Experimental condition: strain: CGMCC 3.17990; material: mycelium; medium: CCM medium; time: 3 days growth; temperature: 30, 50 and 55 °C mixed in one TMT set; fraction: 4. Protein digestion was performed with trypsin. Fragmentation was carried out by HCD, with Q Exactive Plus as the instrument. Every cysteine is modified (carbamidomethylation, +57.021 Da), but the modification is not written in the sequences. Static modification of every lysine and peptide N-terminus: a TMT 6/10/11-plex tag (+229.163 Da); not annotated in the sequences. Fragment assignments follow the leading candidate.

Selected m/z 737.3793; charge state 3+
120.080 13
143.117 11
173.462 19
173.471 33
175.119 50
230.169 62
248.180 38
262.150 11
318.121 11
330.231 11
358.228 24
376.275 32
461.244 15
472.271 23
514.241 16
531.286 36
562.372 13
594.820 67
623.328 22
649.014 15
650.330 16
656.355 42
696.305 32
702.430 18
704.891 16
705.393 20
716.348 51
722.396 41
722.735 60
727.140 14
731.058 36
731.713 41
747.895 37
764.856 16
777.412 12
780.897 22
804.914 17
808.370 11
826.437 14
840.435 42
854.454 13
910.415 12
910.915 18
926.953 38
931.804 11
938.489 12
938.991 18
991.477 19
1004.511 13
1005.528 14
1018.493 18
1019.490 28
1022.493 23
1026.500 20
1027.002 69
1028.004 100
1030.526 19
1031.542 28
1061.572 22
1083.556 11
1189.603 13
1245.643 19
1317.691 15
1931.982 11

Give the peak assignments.
y8²⁺ 594.82 | cleaved tag 230.17 | y6 716.35 | y1 175.12 | b11²⁺ 840.44 | p-NH3³⁺ 731.71 | y14²⁺ 926.95 | b9²⁺ 747.90 | b1 358.23 | b7 1022.49 | y12²⁺ 780.90 | b13²⁺ isotope 938.99 | b10²⁺ 804.91 | b3 650.33 | y4-NH3 514.24 | b13²⁺ 938.49 | a1 330.23 | y2-NH3 318.12

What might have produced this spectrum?
QYEVTGDKDNAPVCR (0.99)

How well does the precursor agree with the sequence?
theoretical_mz=737.3807; error=-1.9 ppm.

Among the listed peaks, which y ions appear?
y1, y6, y8, y12 and y14.

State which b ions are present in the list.
b1, b3, b7, b9, b10, b11 and b13.